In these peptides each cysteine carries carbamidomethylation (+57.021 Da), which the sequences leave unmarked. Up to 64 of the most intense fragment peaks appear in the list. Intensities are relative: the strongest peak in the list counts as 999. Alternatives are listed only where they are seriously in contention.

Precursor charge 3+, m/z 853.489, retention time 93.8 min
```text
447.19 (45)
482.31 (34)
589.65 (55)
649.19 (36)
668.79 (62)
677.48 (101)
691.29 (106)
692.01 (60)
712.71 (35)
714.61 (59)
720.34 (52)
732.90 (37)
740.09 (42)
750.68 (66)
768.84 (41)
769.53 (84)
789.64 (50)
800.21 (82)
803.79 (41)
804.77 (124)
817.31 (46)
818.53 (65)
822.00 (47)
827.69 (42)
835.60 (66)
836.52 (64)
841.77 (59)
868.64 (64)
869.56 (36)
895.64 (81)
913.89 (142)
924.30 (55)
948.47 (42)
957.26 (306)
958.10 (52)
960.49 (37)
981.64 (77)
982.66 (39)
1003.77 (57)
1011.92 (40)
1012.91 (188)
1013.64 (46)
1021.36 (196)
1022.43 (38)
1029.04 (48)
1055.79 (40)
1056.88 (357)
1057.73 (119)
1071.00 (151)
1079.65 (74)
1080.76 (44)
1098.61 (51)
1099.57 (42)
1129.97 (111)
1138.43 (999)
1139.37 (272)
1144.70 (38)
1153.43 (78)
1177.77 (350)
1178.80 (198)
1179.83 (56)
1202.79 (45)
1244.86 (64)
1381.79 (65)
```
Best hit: FK[+8.0142]YAQSLNVNAHPVIVGPITFVK[+8.0142] (confidence 99%)
Mods: a heavy SILAC label on K2 and a heavy SILAC label on K23; Theoretical neutral mass: 2557.4392 Da; Intensity explained: 62%; Bonds covered: 16 of 22; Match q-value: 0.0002; Source protein: 5-methyltetrahydropteroyltriglutamate--homocysteine methyltransferase (metE, A6QE38); Protein's organism: Staphylococcus aureus; Stretches of unproven order: L7-N8, N10-A11, G17-T20, F21-V22
Annotation: y7 at 769.53, y8 at 868.64, y9 at 981.64, y11 at 1177.77, y11++ at 589.65, y14++ at 750.68, y15++ at 800.21, y17++ at 913.89, y18++ at 957.26, y19++ at 1021.36, y20++ at 1056.88, y21++ at 1138.43, y22+++ at 804.77, b3 at 447.19, b8 at 960.49, b11 at 1244.86, b12 at 1381.79, b12++ at 691.29, b13++ at 740.09, b14++ at 789.64, b16++ at 895.64, b20++ at 1079.65, b22++ at 1202.79, b20-H2O++ or b20-NH3++ at 1071.00, y8 isotope at 869.56, y9 isotope at 982.66, y11 isotope at 1178.80

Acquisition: Sample origin: Staphylococcus aureus subsp. aureus str. Newman. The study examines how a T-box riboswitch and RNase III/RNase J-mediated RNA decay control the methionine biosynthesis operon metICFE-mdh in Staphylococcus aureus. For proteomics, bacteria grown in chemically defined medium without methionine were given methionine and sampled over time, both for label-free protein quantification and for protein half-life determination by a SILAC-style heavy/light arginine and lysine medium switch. Digestion was done with trypsin. The fragments were produced by CID. Expect fragment mass errors of up to 0.5 m/z.